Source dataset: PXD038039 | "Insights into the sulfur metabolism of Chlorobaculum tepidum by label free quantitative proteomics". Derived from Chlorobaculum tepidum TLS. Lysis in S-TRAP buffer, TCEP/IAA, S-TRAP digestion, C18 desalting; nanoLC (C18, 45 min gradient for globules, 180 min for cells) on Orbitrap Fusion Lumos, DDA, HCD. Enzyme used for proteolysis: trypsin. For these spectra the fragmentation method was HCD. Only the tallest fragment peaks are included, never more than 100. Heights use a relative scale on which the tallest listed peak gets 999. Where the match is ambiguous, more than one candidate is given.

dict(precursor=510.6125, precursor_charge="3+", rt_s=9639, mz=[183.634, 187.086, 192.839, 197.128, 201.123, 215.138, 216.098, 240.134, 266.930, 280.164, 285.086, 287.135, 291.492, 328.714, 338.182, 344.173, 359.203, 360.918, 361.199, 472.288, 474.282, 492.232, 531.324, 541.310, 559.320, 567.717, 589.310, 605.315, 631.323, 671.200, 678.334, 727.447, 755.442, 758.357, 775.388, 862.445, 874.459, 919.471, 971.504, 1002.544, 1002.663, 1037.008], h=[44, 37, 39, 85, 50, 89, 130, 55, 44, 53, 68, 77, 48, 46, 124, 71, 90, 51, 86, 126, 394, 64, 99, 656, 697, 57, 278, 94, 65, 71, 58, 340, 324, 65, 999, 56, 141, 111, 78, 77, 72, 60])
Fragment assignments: {"y2 +WR": 361.199, "y3 +L": 474.282, "y4 +D": 589.310, "y5 +W": 775.388, "y6 +V": 874.459, "y7 +P": 971.504, "b3 +RTT": 359.203, "b4 +L": 472.288, "b5 +S": 559.320, "b5++": 280.164, "b7 +PV": 755.442, "y2-NH3": 344.173, "y5-NH3": 758.357, "b5-H2O": 541.310, "a5": 531.324, "a7": 727.447, "int PV": 197.128, "int LS": 201.123, "int TL": 215.138}
Best match: RTTLSPVWDLWR (99%)
Molecular formula: C71H108N20O18 | Backbone bonds with an ion: 8 of 11 | Protein: Chlorophyllide reductase subunit Z (bchZ, Q8KAN1) | Position in protein: 264-275 | Organism: Chlorobaculum tepidum | Measured neutral mass: 1528.816 Da | Residues the ladder does not order: R1-T3, W11-R12